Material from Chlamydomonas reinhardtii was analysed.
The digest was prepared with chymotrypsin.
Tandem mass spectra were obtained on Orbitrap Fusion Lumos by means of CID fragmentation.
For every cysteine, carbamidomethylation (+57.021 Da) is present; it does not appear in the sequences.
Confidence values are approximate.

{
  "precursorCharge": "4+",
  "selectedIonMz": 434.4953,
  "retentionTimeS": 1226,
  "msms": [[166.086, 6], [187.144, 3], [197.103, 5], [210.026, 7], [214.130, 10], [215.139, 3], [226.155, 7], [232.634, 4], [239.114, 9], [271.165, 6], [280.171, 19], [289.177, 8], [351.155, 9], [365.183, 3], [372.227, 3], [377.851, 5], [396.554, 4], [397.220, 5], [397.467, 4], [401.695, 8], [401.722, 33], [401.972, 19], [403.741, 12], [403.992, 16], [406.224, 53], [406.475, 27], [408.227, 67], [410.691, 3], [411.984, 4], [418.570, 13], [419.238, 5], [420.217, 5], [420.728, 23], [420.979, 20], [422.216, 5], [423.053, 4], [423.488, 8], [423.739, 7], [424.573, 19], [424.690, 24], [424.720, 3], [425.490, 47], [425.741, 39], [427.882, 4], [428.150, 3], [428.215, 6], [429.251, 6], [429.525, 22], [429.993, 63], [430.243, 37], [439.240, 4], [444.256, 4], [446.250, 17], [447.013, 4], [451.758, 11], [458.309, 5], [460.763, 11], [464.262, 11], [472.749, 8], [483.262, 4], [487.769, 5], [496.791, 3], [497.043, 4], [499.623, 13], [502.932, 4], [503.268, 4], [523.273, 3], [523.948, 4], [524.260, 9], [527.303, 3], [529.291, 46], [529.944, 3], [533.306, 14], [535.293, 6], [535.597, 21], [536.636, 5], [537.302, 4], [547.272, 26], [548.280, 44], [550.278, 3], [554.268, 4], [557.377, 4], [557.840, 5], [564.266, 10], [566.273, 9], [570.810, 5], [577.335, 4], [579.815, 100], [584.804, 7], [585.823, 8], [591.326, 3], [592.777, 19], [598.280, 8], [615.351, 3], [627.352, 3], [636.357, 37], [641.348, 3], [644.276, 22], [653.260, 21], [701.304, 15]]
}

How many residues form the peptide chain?
Residues: 14.

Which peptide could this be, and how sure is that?
HTPKLTLEQRRENL
Probability: 0.99

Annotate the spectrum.
b(4)^2 at 232.634 | b(2) at 239.114 | b(5)-H2O^2 at 280.171 | b(5)^2 at 289.177 | y(6)^2 at 408.227 | y(10)^3 at 424.573 | prec-H2O^4 at 429.993 | prec-NH3^4 at 430.243 | b(4)-H2O at 446.250 | b(8)-H2O^2 at 451.758 | b(8)^2 at 460.763 | b(4) at 464.262 | y(7)^2 at 472.749 | y(12)^3 at 499.623 | y(8)^2 at 529.291 | y(13)^3 at 533.306 | b(13)^3 at 535.293 | y(9)-H2O^2 at 570.810 | y(9)^2 at 579.815 | y(10)-H2O^2 at 627.352 | y(10)^2 at 636.357

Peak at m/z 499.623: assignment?
The identity of the m/z 499.623 peak is y(12)^3: the last 12 residues (PKLTLEQRRENL), charge 3+.

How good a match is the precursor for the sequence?
Taking 434.4957 as the calculated m/z, the error equals -0.9 ppm.

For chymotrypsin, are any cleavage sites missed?
Yes; the enzyme missed 2, after L5 and L7.

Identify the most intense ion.
You are looking at y(9)^2 at m/z 579.815, which corresponds to the last 9 residues (TLEQRRENL), charge 2+.